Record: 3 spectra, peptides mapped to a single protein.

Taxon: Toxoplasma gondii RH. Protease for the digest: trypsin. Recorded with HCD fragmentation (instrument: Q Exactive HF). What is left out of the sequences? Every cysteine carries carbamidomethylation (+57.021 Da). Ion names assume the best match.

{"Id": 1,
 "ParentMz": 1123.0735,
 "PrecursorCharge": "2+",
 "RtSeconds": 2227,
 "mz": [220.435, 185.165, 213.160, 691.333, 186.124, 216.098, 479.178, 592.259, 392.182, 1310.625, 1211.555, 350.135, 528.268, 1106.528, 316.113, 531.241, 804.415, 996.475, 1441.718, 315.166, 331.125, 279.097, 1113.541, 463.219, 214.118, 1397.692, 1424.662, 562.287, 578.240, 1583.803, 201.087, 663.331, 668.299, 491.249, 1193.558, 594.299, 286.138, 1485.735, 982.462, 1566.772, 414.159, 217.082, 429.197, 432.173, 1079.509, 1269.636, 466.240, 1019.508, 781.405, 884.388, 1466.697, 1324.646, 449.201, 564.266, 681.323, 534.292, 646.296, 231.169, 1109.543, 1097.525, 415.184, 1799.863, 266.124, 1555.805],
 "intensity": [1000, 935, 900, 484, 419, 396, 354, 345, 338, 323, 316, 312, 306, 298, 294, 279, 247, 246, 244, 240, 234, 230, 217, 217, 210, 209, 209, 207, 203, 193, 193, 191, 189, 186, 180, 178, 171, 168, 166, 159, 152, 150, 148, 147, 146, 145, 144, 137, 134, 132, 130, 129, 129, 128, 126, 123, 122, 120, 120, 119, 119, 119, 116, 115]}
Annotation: {"y2": 231.169, "y10": 1113.541, "y13": 1441.718, "b2": 213.160, "b4": 491.249, "b5": 562.287, "b6": 691.333, "b7": 804.415, "b9": 1019.508, "b11": 1269.636, "b12": 1397.692, "b14": 1583.803, "b16": 1799.863, "b14-NH3": 1566.772, "a2": 185.165, "a5": 534.292, "a6": 663.331, "a14": 1555.805, "internal QSV": 315.166, "internal DAE": 316.113, "internal DTN": 331.125, "internal YDA": 350.135, "internal LYD": 392.182, "internal DAEI": 429.197, "internal TDTN": 432.173, "internal LYDA": 463.219, "internal SQIH": 466.240, "internal YDAE": 479.178}
Shortlist:
- VLYDAEISQIHQSVTDTNVI (confident)

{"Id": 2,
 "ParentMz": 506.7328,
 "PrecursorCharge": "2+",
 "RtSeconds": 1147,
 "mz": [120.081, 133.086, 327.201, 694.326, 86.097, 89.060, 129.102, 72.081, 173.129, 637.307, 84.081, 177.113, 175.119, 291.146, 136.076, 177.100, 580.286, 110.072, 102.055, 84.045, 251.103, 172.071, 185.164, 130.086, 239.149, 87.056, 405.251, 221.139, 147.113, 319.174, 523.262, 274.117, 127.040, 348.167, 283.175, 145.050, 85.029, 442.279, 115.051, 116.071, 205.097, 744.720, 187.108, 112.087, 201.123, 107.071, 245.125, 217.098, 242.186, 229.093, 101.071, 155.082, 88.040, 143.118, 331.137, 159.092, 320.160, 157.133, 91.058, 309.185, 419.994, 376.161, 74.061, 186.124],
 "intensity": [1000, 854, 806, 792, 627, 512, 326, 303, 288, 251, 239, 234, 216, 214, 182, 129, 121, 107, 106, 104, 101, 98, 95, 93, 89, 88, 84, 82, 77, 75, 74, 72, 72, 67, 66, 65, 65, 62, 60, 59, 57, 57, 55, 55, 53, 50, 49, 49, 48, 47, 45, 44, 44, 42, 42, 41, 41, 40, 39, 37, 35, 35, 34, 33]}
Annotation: {"y1": 175.119, "y3": 319.174, "y5": 523.262, "y6": 580.286, "y7": 637.307, "y8": 694.326, "b2": 115.051, "b3": 172.071, "b5": 376.161, "y2-NH3": 245.125, "a2": 87.056, "a5": 348.167, "internal GGGG": 229.093, "imm R-NH3": 112.087, "imm F": 120.081}
Shortlist:
- GGGFGGGGFGSR (confident)

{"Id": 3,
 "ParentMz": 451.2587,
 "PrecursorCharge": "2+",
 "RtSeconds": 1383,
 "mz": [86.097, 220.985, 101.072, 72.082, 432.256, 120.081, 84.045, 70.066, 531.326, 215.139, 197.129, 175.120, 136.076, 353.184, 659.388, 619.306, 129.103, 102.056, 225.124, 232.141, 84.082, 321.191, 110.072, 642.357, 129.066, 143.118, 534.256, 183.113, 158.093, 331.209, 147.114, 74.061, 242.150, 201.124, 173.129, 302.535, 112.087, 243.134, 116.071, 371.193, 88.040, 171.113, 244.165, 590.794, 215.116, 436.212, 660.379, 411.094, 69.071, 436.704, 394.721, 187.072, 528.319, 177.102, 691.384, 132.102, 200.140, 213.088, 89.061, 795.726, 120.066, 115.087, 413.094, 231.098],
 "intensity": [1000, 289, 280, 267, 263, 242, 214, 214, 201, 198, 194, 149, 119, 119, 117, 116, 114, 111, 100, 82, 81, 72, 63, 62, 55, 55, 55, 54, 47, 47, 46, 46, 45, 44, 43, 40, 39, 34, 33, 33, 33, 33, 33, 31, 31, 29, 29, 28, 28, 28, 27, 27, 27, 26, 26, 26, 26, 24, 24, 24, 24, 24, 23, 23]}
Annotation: {"y1": 175.120, "y2": 232.141, "y3": 331.209, "y4": 432.256, "y5": 531.326, "y6": 659.388, "b2": 243.134, "b3": 371.193, "y1-NH3": 158.093, "y2-NH3": 215.116, "y6-NH3": 642.357, "y6-H2O^2+": 321.191, "b2-H2O": 225.124, "b3-H2O": 353.184, "a1": 102.056, "a2": 215.139, "internal VT-CO": 173.129, "internal VT-H2O": 183.113, "internal VT": 201.124, "internal LQ": 242.150, "imm V": 72.082, "imm T": 74.061, "imm E-H2O": 84.045, "imm L/I": 86.097, "imm Q": 101.072, "imm R-NH3": 112.087}
Shortlist:
- ELQVTVGR (confident)

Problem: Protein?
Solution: Keratin, type II cytoskeletal 2 epidermal (KRT2, P35908, Homo sapiens).

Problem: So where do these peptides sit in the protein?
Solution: GGGFGGGGFGSR (50-61), VLYDAEISQIHQSVTDTNVI (315-334), ELQVTVGR (377-384).

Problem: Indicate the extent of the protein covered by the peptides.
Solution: 6% of the protein: 40 of 639 residues.